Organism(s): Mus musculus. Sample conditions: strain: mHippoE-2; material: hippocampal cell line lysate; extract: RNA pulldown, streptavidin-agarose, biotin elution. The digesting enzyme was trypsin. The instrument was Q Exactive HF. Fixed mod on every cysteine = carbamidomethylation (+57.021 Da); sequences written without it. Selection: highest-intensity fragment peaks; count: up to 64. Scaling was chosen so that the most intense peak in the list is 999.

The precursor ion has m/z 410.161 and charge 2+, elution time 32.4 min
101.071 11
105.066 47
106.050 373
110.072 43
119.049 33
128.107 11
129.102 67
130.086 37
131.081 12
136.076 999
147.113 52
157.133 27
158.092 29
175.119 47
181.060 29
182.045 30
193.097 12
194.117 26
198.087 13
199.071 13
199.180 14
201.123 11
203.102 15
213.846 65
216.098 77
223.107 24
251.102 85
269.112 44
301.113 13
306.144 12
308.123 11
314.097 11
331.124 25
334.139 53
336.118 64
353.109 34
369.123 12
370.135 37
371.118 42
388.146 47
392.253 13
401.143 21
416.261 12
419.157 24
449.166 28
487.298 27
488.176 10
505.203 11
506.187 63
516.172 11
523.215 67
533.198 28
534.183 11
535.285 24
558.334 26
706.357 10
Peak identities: y1 at 106.050; y2 at 269.112; b2 at 216.098; b3 at 331.124; b4 at 388.146; y2-H2O at 251.102; b2-H2O at 198.087; b2-NH3 at 199.071; b3-NH3 at 314.097; b4-H2O at 370.135; b4-NH3 at 371.118; b5-H2O at 533.198; b5-NH3 at 534.183; QDG internal at 301.113; DGY internal at 336.118; imm(Q) at 101.071; imm(Y) at 136.076
Peptide: SQDGYYS
Assignment confidence: probable
Modifications: none; Chemical formula: C35H46N8O15; Monoisotopic mass: 818.3083 Da; Share of listed intensity explained: 63%; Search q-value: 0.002; Source protein: ATP-dependent DNA/RNA helicase DHX36 (Dhx36, Q8VHK9); Position in protein: 995-1001; Protein's organism: Mus musculus; Precursor neutral mass: 818.307 Da